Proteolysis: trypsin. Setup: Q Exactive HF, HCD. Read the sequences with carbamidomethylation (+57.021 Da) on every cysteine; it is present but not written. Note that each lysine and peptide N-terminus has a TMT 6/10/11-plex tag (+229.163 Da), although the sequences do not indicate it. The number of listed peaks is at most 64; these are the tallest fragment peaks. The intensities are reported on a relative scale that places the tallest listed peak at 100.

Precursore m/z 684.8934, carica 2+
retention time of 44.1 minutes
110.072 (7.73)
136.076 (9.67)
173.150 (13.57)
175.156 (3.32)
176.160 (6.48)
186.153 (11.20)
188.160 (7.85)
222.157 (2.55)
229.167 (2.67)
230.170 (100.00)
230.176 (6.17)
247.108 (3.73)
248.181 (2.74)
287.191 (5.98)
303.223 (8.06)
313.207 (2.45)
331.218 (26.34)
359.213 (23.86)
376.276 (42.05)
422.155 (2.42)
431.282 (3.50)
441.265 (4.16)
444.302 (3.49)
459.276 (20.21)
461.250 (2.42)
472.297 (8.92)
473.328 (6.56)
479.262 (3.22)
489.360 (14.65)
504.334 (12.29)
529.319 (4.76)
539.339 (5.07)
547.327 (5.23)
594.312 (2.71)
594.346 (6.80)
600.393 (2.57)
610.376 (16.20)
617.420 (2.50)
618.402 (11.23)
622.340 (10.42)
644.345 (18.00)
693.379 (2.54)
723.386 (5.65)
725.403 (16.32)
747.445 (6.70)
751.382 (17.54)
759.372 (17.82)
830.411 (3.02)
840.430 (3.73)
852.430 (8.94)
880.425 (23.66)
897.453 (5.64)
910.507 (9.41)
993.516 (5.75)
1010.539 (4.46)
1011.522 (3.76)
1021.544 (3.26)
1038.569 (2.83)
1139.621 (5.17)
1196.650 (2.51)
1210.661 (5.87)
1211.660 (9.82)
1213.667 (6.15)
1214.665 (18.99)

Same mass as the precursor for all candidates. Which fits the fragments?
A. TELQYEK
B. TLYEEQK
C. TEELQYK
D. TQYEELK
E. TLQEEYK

D, sequence TQYEELK. b and y ions matched in the spectrum: 4 for A, 6 for B, 5 for C, 12 for D and 6 for E.

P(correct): 0.99
Assignments: {"imm(Y)": 136.076, "intact tag": 230.170, "a1": 303.223, "b1": 331.218, "y1": 376.276, "internal YEE": 422.155, "a2": 431.282, "b2-H2O": 441.265, "b2": 459.276, "y2": 489.360, "a3": 594.346, "y3-H2O": 600.393, "y3": 618.402, "b3": 622.340, "a4": 723.386, "y4": 747.445, "b4": 751.382, "a5": 852.430, "b5": 880.425, "y5": 910.507, "b6": 993.516, "y6-NH3": 1021.544, "y6": 1038.569}